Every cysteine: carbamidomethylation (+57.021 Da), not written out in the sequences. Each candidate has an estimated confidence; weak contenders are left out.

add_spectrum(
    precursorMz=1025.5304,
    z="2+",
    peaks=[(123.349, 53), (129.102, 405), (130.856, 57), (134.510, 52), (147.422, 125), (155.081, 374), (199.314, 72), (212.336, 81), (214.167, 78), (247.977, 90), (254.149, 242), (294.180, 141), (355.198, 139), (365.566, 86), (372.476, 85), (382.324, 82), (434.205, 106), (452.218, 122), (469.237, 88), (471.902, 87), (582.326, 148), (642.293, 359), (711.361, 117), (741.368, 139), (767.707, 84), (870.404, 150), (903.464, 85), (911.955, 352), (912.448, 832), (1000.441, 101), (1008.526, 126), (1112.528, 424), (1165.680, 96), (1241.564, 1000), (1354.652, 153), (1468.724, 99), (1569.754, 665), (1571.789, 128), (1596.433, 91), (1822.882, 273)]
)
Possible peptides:
1. KVPGVTNIELEEVSCTFK (prob. 99%)
Molecular formula: C90H148N22O30S
Monoisotopic mass: 2049.0452 Da
Matched intensity: 63%
Protein match: Fragile X mental retardation syndrome-related protein 1 (LOC113496729, A0A7E5VU29)
Residues: 248-265
Observed mass: 2049.046 Da
Assigned peaks: 129.102 -> y1-18, 155.081 -> int(PG), 254.149 -> int(VPG), 294.180 -> y2, 355.198 -> int(PGVT), 582.326 -> b11-17^2, 642.293 -> y5, 741.368 -> y6, 870.404 -> y7, 911.955 -> y16^2, 1112.528 -> y9, 1241.564 -> y10, 1354.652 -> y11, 1468.724 -> y12, 1569.754 -> y13, 1822.882 -> y16

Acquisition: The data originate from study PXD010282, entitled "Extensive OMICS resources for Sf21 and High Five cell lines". Organisms in this study: Spodoptera frugiperda and Trichoplusia ni. Sample details: strain: High Five; material: cells; extract: tryptic peptides, high pH reversed-phase prefractionated; method: MaxQuant Andromeda peak list, HCD FTMS. Proteolytic enzyme: trypsin. The software merged each recognised isotope cluster into one peak at charge 1.